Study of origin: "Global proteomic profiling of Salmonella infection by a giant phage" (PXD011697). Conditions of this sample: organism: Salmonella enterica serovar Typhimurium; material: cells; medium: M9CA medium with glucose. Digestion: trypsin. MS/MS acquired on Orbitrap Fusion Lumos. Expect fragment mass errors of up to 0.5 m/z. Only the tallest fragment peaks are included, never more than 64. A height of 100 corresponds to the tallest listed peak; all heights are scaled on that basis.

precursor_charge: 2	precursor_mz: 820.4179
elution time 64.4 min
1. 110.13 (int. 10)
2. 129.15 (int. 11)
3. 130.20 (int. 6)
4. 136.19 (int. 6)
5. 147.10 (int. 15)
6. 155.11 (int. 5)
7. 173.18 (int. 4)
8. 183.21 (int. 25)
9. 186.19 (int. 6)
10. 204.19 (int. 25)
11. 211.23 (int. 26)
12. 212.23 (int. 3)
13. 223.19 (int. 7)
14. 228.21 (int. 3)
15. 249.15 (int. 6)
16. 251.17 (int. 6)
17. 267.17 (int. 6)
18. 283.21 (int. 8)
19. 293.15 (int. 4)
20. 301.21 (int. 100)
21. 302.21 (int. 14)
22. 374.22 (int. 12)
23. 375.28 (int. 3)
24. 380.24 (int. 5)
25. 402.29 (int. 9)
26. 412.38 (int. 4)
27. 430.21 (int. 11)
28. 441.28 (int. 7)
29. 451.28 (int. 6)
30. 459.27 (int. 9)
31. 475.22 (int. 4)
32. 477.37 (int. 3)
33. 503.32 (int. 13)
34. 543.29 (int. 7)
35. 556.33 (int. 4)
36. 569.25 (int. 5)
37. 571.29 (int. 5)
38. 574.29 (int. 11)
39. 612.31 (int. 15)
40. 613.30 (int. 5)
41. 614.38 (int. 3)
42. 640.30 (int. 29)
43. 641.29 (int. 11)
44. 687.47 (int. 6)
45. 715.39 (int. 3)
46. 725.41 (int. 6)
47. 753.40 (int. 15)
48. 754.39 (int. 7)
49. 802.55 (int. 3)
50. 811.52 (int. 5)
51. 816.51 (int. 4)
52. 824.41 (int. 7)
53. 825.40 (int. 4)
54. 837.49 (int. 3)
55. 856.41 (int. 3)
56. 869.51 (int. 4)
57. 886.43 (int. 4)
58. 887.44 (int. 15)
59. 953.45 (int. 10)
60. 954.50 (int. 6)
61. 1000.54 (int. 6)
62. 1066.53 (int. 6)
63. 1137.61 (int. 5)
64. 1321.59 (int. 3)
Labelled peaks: 301.21 -> y_3, 640.30 -> b_5, 211.23 -> b_2, 204.19 -> y_2, 183.21 -> a_2, 887.44 -> y_9, 612.31 -> a_5, 753.40 -> b_6, 147.10 -> y_1, 503.32 -> b_4, 374.22 -> b_3, 129.15 -> y_1-18, 574.29 -> y_6, 641.29 -> b_5 iso1, 110.13 -> imm H, 953.45 -> b_8, 459.27 -> y_5, 402.29 -> y_4, 283.21 -> y_3-18, 754.39 -> b_6 iso1, 441.28 -> y_5-18, 824.41 -> b_7, 725.41 -> a_6, 186.19 -> y_2-18, 1000.54 -> y_10, 1066.53 -> b_9, 687.47 -> y_7, 954.50 -> b_8 iso1, 136.19 -> imm Y, 811.52 -> p-18^2+, 1137.61 -> y_11, 869.51 -> y_9-18, 556.33 -> y_6-18, 475.22 -> a_4, 816.51 -> y_8, 825.40 -> b_7 iso1, 375.28 -> b_3 iso1, 715.39 -> y_13^2+, 1321.59 -> b_12-18
Assignment: PLYEHIAELN[+0.9840]GTPGK
Posterior probability: 99%
PTMs: deamidation on N10 | Explained intensity: 78% | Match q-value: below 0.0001 | Residues whose order the peaks leave open: P1-L2